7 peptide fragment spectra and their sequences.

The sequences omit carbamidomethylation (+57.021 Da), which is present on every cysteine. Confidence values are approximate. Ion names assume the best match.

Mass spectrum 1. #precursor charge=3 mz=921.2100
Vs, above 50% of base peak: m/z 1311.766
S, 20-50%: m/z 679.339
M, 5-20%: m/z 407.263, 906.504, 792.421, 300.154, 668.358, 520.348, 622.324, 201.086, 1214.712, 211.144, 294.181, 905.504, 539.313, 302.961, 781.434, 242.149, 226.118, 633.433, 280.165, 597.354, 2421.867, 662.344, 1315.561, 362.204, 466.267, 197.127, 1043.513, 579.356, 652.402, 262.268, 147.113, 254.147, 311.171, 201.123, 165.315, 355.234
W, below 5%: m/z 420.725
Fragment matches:
m/z 147.113: y1
m/z 362.204: y4
m/z 622.324: y6
m/z 679.339: y7
m/z 792.421: y8
m/z 905.504: y9
m/z 1214.712: y12
m/z 1311.766: y13
m/z 201.086: b2
m/z 300.154: b3
m/z 597.354: b6
m/z 466.267: b5-H2O
m/z 579.356: b6-H2O
m/z 781.434: b8-H2O
m/z 197.127: int PV
m/z 201.123: int LS
m/z 211.144: int PL
m/z 242.149: int IQ
m/z 294.181: int PPV
m/z 355.234: int IQL
m/z 407.263: int LPPV
m/z 520.348: int PPVLI
m/z 633.433: int PPVLII
m/z 652.402: int PLSIQL
Match: EAVLAITTPLSIQLPPVLIIGPYGTGK
Probability: 0.90
Chemical formula: C130H217N29O36 | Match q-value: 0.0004 | Protein match: Probable helicase with zinc finger domain (Helz, A0A8C2M4G0)

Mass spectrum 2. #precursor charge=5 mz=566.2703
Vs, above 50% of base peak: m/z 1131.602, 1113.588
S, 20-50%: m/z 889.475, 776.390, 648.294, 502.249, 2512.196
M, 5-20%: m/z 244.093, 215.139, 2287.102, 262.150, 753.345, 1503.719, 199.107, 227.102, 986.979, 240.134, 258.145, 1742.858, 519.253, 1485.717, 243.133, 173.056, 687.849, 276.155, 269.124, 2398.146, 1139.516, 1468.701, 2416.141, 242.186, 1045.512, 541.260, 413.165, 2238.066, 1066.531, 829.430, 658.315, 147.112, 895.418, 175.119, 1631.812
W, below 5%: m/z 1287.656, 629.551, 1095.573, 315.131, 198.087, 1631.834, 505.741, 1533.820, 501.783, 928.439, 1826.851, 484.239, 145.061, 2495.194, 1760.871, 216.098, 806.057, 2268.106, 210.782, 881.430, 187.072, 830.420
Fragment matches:
m/z 147.112: y1
m/z 276.155: y2
m/z 502.249: y4
m/z 829.430: y7
m/z 1045.512: y9
m/z 1287.656: y12
m/z 687.849: y13²⁺
m/z 1503.719: y14
m/z 1631.834: y15
m/z 1760.871: y16
m/z 986.979: y18²⁺
m/z 658.315: y18³⁺
m/z 2287.102: y21
m/z 2416.141: y22
m/z 806.057: y22³⁺
m/z 173.056: b2
m/z 244.093: b3
m/z 315.131: b4
m/z 258.145: y2-H2O
m/z 484.239: y4-H2O
m/z 1485.717: y14-H2O
m/z 1742.858: y16-H2O
m/z 2398.146: y22-H2O
m/z 2495.194: y23-H2O
m/z 145.061: a2
m/z 216.098: a3
m/z 240.134: int AAP
m/z 413.165: int PEGE
m/z 541.260: int PEGEK
Match: GDAAPEGEKPDEKESGGKSEAQKPEEK
Probability: 0.99
Chemical formula: C116H187N33O49 | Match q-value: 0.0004

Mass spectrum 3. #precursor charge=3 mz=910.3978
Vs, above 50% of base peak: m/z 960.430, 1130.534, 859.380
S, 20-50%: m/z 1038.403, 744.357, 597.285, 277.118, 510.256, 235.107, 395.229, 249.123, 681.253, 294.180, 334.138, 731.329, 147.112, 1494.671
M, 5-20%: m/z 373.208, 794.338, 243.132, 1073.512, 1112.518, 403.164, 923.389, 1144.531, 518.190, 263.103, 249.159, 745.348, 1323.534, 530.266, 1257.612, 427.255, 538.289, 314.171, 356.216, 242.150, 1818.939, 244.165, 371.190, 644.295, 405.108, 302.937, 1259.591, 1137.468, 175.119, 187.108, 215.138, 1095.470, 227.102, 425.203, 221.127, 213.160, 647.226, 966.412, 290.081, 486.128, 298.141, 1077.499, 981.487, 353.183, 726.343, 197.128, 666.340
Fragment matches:
m/z 147.112: y1
m/z 294.180: y2
m/z 395.229: y3
m/z 510.256: y4
m/z 597.285: y5
m/z 744.357: y6
m/z 859.380: y7
m/z 960.430: y8
m/z 1073.512: y9
m/z 1130.534: y10
m/z 1259.591: y11
m/z 681.253: b5
m/z 794.338: b6
m/z 923.389: b7
m/z 1038.403: b8
m/z 1137.468: b9
m/z 1323.534: b11
m/z 726.343: y6-H2O
m/z 1112.518: y10-H2O
m/z 249.159: a2
m/z 197.128: int LT-H2O
m/z 215.138: int LT
m/z 221.127: int TF-CO
m/z 235.107: int FS
m/z 243.132: int EL
m/z 249.123: int TF
m/z 263.103: int DF
m/z 277.118: int FE
m/z 290.081: int CE
m/z 334.138: int ADF
m/z 403.164: int CEL
m/z 405.108: int DCE
m/z 518.190: int DCEL
Match: IYDCELEDVADFEGLTDFSDTFK
Probability: 0.99
Chemical formula: C121H173N25O45S | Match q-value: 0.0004

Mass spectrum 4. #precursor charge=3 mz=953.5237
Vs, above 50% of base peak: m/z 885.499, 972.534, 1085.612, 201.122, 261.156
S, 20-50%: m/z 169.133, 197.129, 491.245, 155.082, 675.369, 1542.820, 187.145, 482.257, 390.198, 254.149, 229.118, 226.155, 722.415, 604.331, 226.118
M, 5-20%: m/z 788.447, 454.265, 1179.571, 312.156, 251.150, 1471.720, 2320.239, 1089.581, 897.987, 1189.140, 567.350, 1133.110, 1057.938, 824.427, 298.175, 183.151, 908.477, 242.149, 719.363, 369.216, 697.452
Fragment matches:
m/z 261.156: y3
m/z 390.198: y4
m/z 491.245: y5
m/z 604.331: y6
m/z 675.369: y7
m/z 788.447: y8
m/z 885.499: y9
m/z 972.534: y10
m/z 1085.612: y11
m/z 1542.820: y16
m/z 1189.140: y24²⁺
m/z 229.118: b2
m/z 482.257: b5
m/z 201.122: a2
m/z 454.265: a5
m/z 155.082: int GP
m/z 169.133: int PV-CO
m/z 197.129: int PV
m/z 251.150: int LH
m/z 254.149: int GPV
m/z 298.175: int LSP
Match: DLGPVISTGLLHLADDGVLSPLALTEGGK
Probability: 0.90
Chemical formula: C127H212N32O42 | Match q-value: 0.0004 | Protein match: Ubiquitin carboxyl-terminal hydrolase (Bap1, A0A3L7GV10)

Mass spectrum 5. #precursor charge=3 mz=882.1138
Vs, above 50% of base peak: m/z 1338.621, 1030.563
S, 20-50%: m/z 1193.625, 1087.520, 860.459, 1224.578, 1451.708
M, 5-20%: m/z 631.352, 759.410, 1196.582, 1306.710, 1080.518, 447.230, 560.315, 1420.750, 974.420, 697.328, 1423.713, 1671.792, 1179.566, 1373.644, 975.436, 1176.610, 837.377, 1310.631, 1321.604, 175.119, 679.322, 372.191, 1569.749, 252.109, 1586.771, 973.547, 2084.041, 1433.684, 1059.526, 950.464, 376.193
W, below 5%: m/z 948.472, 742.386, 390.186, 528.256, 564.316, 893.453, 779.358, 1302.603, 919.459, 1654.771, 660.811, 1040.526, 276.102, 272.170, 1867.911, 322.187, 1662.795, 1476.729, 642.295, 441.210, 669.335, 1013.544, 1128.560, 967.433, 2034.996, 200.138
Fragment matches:
m/z 175.119: y1
m/z 376.193: y3
m/z 447.230: y4
m/z 560.315: y5
m/z 631.352: y6
m/z 759.410: y7
m/z 860.459: y8
m/z 973.547: y9
m/z 1030.563: y10
m/z 1193.625: y11
m/z 1306.710: y12
m/z 1420.750: y13
m/z 372.191: b3
m/z 697.328: b6
m/z 1087.520: b9
m/z 1224.578: b10
m/z 1338.621: b11
m/z 1451.708: b12
m/z 1671.792: b14
m/z 742.386: y7-NH3
m/z 1013.544: y10-NH3
m/z 1176.610: y11-NH3
m/z 1128.560: y20-NH3²⁺
m/z 441.210: b4-H2O
m/z 679.322: b6-H2O
m/z 1321.604: b11-NH3
m/z 660.811: b11-H2O²⁺
m/z 1433.684: b12-H2O
m/z 1654.771: b14-NH3
m/z 1867.911: b16-H2O
m/z 669.335: a6
m/z 1059.526: a9
m/z 1196.582: a10
m/z 1310.631: a11
m/z 1423.713: a12
m/z 252.109: int HN
m/z 528.256: int HYNL
Match: [-17.0265]-QFLSTHYNLHNLYGLTQAIASNR
Probability: 0.99
Chemical formula: C119H178N34O35 | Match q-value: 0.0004

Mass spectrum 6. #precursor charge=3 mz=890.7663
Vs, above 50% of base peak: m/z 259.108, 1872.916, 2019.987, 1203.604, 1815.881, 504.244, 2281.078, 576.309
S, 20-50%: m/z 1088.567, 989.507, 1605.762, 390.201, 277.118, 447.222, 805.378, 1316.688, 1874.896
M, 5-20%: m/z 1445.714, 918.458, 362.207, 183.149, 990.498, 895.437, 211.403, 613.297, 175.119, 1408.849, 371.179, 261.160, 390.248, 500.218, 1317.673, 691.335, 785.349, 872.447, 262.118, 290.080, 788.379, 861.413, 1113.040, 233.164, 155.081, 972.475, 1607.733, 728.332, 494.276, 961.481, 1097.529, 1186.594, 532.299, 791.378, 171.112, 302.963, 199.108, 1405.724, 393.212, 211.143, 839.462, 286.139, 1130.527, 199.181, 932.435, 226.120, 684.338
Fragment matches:
m/z 390.248: y3
m/z 576.309: y5
m/z 691.335: y6
m/z 805.378: y7
m/z 918.458: y8
m/z 989.507: y9
m/z 1088.567: y10
m/z 1203.604: y11
m/z 1316.688: y12
m/z 1445.714: y13
m/z 1605.762: y14
m/z 1815.881: y16
m/z 1872.916: y17
m/z 2019.987: y18
m/z 277.118: b2
m/z 390.201: b3
m/z 447.222: b4
m/z 504.244: b5
m/z 2281.078: b21
m/z 972.475: y9-NH3
m/z 1186.594: y11-NH3
m/z 259.108: b2-H2O
m/z 362.207: a3
m/z 155.081: int GP
m/z 171.112: int LG
m/z 183.149: int PI-CO
m/z 211.143: int PI
m/z 233.164: int FL-CO
m/z 261.160: int FL
m/z 262.118: int GGF
m/z 286.139: int DVA
m/z 290.080: int CE
m/z 500.218: int PICE
m/z 613.297: int PICEI
m/z 728.332: int PICEID
Match: [+42.0106]-SFLGGFFGPICEIDVALNDGESRK
Probability: 0.99
Chemical formula: C119H180N30O38S | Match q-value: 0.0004 | Protein match: VPS26 retromer complex component A (Vps26a, A0A8C2LYK8)

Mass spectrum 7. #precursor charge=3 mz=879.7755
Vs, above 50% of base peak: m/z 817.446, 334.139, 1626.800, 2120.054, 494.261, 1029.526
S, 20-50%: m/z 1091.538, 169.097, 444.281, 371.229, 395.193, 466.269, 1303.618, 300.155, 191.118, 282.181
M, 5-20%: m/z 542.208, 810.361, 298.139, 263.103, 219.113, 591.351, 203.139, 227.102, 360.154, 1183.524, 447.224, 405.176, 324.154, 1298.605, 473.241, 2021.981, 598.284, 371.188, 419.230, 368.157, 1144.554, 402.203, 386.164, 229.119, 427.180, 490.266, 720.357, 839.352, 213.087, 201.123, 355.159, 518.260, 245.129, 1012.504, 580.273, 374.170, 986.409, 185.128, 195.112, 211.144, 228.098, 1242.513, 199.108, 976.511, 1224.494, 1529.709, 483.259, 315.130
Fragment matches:
m/z 444.281: y4
m/z 591.351: y5
m/z 817.446: y7
m/z 1029.526: y9
m/z 1144.554: y10
m/z 1626.800: y14
m/z 2120.054: y19
m/z 219.113: b2
m/z 334.139: b3
m/z 447.224: b4
m/z 518.260: b5
m/z 1012.504: y9-NH3
m/z 191.118: a2
m/z 419.230: a4
m/z 490.266: a5
m/z 282.181: int LAP
m/z 298.139: int PEA
m/z 300.155: int DLA
m/z 324.154: int PPE
m/z 355.159: int PEQ
m/z 374.170: int PEF
m/z 395.193: int APPE
m/z 483.259: int PEQK
m/z 494.261: int PPEAV
m/z 598.284: int PEQKD
Match: AFDLAPPEAVPEQKDPDPEFPTVK
Probability: 0.90
Chemical formula: C121H181N27O39 | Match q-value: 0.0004 | Protein match: Phosphoglucomutase-2 (Pgm2, G3IFE7)

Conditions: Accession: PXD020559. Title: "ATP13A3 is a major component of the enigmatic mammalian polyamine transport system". The sample was sourced from Cricetulus griseus. Proteolysis was carried out with trypsin. Which instrument? Q Exactive HF. Fragment peaks have been charge-reduced to 1+ wherever their charge could be determined.